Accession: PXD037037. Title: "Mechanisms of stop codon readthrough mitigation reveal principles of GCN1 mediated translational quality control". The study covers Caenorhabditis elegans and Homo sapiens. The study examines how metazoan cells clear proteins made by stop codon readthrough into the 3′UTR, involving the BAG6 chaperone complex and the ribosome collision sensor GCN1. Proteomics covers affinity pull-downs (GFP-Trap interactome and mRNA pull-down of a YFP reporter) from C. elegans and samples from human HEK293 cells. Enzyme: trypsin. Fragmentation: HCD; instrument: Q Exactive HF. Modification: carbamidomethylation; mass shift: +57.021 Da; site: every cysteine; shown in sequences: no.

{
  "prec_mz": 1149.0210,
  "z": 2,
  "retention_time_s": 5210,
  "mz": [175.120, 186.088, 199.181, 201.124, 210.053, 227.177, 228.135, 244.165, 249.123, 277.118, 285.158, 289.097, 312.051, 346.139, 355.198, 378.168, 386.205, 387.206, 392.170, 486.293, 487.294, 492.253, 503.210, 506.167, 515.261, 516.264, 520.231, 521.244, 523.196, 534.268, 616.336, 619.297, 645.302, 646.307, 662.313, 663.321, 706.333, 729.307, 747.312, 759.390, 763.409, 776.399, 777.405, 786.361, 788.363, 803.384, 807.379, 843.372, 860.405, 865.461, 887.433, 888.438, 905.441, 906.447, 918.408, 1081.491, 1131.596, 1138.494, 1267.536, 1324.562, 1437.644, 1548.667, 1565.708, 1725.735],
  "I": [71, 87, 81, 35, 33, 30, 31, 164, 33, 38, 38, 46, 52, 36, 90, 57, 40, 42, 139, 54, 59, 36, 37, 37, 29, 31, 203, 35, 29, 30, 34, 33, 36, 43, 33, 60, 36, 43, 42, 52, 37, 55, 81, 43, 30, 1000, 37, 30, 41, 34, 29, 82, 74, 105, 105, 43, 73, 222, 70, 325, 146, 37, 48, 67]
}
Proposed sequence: LISSGNCQLGEGYDPSVQGCR, probability 99%
Mods: only the fixed ones | Elemental formula: C93H149N29O35S2 | Calculated mass: 2296.0212 Da | Backbone bonds with an ion: 15 of 20 | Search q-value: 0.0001 | Species: Caenorhabditis elegans | Precursor neutral mass: 2296.027 Da | Residues the ladder does not order: S3-N6, G19-C20
Annotated peaks: 175.120 -> y1 | 392.170 -> y3 | 520.231 -> y4 | 619.297 -> y5 | 706.333 -> y6 | 803.384 -> y7 | 918.408 -> y8 | 1081.491 -> y9 | 1138.494 -> y10 | 1267.536 -> y11 | 1324.562 -> y12 | 1437.644 -> y13 | 1565.708 -> y14 | 1725.735 -> y15 | 227.177 -> b2 | 860.405 -> b8 | 503.210 -> y4-NH3 | 786.361 -> y7-NH3 | 1548.667 -> y14-NH3 | 843.372 -> b8-NH3 | 199.181 -> a2 | 186.088 -> internal QG | 201.124 -> internal IS | 228.135 -> internal VQ | 285.158 -> internal VQG | 289.097 -> internal CQ | 346.139 -> internal SSGN